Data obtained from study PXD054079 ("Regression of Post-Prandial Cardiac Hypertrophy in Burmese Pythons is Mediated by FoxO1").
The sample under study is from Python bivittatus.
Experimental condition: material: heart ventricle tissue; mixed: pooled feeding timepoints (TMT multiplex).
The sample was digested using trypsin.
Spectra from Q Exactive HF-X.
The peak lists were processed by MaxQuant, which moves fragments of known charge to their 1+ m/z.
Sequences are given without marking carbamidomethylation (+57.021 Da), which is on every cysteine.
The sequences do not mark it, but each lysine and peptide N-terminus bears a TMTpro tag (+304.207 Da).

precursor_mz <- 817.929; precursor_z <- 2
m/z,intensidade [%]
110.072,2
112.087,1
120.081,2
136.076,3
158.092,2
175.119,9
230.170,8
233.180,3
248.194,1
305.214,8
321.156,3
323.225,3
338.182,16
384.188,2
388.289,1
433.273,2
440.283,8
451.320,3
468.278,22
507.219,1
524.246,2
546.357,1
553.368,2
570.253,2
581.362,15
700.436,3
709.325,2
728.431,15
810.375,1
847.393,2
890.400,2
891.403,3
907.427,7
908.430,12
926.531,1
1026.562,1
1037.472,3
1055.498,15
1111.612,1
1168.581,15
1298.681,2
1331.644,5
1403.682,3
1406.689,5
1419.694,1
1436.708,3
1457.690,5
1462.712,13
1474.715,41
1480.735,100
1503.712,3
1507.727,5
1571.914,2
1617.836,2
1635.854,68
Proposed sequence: YIFPTGQGEYR
Confidence: 99%
Chemical formula: C70[13C]7H112N16[15N]2O21
Theoretical neutral mass: 1633.8425 Da
Measured neutral mass: 1633.843 Da
Order not shown by the fragments: G6-Q7, G8-E9
Ion assignments: imm R-NH3 (112.09); imm F (120.08); imm Y (136.08); y_1-NH3 (158.09); y_1 (175.12); cleaved tag (305.21); y_2-NH3 (321.16); y_2 (338.18); int PTGQ (384.19); a_1 (440.28); b_1 (468.28); y_4-NH3 (507.22); y_4 (524.25); a_2 (553.37); int PTGQGE (570.25); b_2 (581.36); a_3 (700.44); y_6 (709.33); b_3 (728.43); y_7 (810.38); y_8-NH3 (890.40); y_8 (907.43); b_5 (926.53); y_9-NH3 (1037.47); b_7 (1111.61)